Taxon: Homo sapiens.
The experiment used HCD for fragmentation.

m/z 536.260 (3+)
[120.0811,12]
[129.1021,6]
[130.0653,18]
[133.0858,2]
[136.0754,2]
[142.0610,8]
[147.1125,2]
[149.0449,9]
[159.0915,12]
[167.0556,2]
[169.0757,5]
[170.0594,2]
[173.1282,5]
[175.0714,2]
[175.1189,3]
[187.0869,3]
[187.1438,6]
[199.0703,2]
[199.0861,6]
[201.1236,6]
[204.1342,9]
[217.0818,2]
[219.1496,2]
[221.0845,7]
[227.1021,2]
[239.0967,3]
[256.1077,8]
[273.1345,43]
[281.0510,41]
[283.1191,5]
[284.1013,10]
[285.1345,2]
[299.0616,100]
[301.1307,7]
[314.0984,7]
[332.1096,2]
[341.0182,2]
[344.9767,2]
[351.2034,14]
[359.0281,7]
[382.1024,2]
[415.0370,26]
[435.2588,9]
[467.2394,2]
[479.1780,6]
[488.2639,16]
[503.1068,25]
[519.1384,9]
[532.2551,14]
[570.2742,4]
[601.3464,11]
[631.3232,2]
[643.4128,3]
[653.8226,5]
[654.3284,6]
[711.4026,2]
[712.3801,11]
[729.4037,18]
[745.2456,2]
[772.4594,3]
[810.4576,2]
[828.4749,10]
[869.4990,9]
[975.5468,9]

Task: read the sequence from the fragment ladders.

Given a precursor m/z of 536.260 and a charge of 3+, the neutral mass equals 1605.758 Da.

Stepping through the y ions from the C-terminus, beginning from water plus a proton (19.018):
y1 147.1125: +128.0947 = K
y2 204.1342: +57.0217 = G
y3 351.2034: +147.0692 = F
y4 488.2639: +137.0605 = H
y5 601.3464: +113.0825 = L/I
y6 729.4037: +128.0573 = Q
y7 828.4749: +99.0712 = V
y8 975.5468: +147.0719 = F
From: last y ion; to: whole peptide (MH+); difference: 631.22 = a stretch of undetermined residues

Sequence with mass gaps: [631.22 Da]FVQLHFGK. Leu and Ile weigh the same, so both are written L.

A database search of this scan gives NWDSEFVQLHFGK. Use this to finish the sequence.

631.22: NWDSE, 631.224 by calculation
Calculated mass 1605.758 Da; observed 1605.758 Da.

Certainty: 99%
Explained peaks: imm F (120.08), y1-18 (129.10), y1 (147.11), imm W (159.09), y2 (204.13), a2 (273.13), b2-18 (283.12), b2-17 (284.10), b2 (301.13), internal DSE-18 (314.10), internal DSE (332.11), y3 (351.20), internal DSEF (479.18), y4 (488.26), y5 (601.35), y11^2 (653.82), y11^2+i (654.33), y6-17 (712.38), y6 (729.40), y7 (828.47), y8 (975.55)